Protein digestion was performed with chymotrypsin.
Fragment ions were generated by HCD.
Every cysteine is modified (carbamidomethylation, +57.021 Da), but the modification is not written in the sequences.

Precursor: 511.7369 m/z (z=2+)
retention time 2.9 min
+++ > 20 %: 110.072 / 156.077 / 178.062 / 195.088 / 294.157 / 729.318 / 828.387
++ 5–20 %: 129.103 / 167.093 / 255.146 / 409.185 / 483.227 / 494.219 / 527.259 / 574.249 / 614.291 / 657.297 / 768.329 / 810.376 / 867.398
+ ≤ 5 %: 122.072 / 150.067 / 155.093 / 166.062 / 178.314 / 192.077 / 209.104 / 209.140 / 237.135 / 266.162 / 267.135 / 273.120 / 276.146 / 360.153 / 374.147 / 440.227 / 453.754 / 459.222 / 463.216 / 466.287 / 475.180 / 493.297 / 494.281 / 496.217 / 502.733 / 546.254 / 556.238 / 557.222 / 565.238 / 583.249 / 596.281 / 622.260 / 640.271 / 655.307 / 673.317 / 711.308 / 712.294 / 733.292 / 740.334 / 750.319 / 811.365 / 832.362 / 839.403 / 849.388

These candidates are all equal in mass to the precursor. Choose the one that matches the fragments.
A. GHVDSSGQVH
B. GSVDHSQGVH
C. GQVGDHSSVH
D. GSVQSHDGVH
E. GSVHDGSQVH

The peptide is GHVDSSGQVH (A). b and y ions that find a matching peak: 16 for A, 10 for B, 5 for C, 8 for D and 8 for E.

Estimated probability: 99%
Annotated peaks:
  156.077 y1
  255.146 y2
  440.227 y4
  527.259 y5
  614.291 y6
  729.318 y7
  828.387 y8
  483.227 y9^2
  195.088 b2
  294.157 b3
  409.185 b4
  496.217 b5
  583.249 b6
  640.271 b7
  768.329 b8
  867.398 b9
  237.135 y2-H2O
  596.281 y6-H2O
  711.308 y7-H2O
  712.294 y7-NH3
  810.376 y8-H2O
  811.365 y8-NH3
  276.146 b3-H2O
  565.238 b6-H2O
  622.260 b7-H2O
  750.319 b8-H2O
  849.388 b9-H2O
  167.093 a2
  266.162 a3
  740.334 a8
  839.403 a9
  502.733 prec-H2O^2
  273.120 internal-SGQ
  360.153 internal-SSGQ
  110.072 imm(H)